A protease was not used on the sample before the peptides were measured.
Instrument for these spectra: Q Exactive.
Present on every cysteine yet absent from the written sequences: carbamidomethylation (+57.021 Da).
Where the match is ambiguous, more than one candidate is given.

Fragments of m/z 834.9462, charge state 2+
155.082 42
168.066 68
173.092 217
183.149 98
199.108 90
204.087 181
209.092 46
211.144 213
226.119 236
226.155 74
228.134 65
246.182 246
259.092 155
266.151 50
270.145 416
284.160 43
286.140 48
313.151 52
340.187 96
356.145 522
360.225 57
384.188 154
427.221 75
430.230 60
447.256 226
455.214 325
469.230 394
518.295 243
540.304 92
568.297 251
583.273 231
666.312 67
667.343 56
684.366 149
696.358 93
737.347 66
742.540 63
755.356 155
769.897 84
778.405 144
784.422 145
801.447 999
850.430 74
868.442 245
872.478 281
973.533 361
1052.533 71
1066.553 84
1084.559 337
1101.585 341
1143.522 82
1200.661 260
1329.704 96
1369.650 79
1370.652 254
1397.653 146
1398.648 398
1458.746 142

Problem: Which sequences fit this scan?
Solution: {"LPEEVQTAPSVASNKV": "99%"}

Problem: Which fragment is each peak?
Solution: 155.082 -> int TA-H2O, 173.092 -> int TA, 183.149 -> a2, 211.144 -> b2, 228.134 -> int VQ, 246.182 -> y2, 259.092 -> int EE, 266.151 -> int PSV-H2O, 270.145 -> int TAP, 284.160 -> int PSV, 340.187 -> b3, 356.145 -> int PEE, 360.225 -> y3, 430.230 -> y4-NH3, 447.256 -> y4, 455.214 -> int PEEV, 469.230 -> b4, 518.295 -> y5, 540.304 -> a5, 568.297 -> b5, 583.273 -> int PEEVQ, 696.358 -> b6, 769.897 -> y15-NH3^2, 778.405 -> y15^2, 784.422 -> y8-NH3, 801.447 -> y8, 850.430 -> b8-H2O, 868.442 -> b8, 872.478 -> y9, 973.533 -> y10, 1052.533 -> b10, 1084.559 -> y11-NH3, 1101.585 -> y11, 1200.661 -> y12, 1329.704 -> y13, 1458.746 -> y14

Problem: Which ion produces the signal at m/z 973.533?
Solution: That's y10 at m/z 973.533, in other words the last 10 residues (TAPSVASNKV), charge 1+.

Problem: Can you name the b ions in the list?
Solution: b2, b3, b4, b5, b6, b8 and b10.